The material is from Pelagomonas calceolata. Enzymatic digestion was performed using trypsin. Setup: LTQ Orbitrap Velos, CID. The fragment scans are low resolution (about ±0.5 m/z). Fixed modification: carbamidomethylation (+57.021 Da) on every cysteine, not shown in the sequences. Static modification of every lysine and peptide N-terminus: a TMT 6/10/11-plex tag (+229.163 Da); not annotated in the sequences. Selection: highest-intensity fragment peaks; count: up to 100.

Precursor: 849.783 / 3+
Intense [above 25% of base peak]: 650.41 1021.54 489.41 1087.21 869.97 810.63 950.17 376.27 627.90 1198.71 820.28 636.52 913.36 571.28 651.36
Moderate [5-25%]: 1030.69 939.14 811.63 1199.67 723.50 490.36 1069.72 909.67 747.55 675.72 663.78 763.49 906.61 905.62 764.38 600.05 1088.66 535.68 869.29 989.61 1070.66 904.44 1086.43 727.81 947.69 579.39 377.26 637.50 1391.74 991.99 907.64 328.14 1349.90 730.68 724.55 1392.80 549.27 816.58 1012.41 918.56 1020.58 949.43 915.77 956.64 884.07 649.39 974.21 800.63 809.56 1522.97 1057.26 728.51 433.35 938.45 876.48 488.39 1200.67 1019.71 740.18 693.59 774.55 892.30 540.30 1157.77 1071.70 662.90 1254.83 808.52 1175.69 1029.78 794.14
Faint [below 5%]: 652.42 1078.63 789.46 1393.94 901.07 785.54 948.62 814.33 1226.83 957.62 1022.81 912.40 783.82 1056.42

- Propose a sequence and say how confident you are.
  FSDAPPPQEPDDLVSSFLK
Match probability: 99%

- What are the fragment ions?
    376.27 y1
  489.41 y2
  490.36 y2 13C
  579.39 b3
  600.05 b9++
  636.52 y3
  637.50 y3 13C
  650.41 b4
  651.36 b4 13C
  675.72 y10++
  723.50 y4
  724.55 y4 13C
  740.18 y11++
  747.55 b5
  763.49 b12++
  810.63 y5
  811.63 y5 13C
  820.28 b13++
  901.07 y14++
  909.67 y6
  913.36 b15++
  947.69 b16-H2O++
  956.64 b16++
  1022.81 y7
  1069.72 b8
  1070.66 b8 13C
  1086.43 y18++ or b18++
  1198.71 b9
  1199.67 b9 13C
  1349.90 y10

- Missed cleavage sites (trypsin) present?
  No.

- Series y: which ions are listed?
  y1, y2, y3, y4, y5, y6, y7, y10, y11 and y14.

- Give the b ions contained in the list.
  b3, b4, b5, b8, b9, b12, b13, b15 and b16.

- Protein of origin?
  FHA domain-containing protein (PECAL_4P05810, A0A8J2X0C4), residues 12 to 30.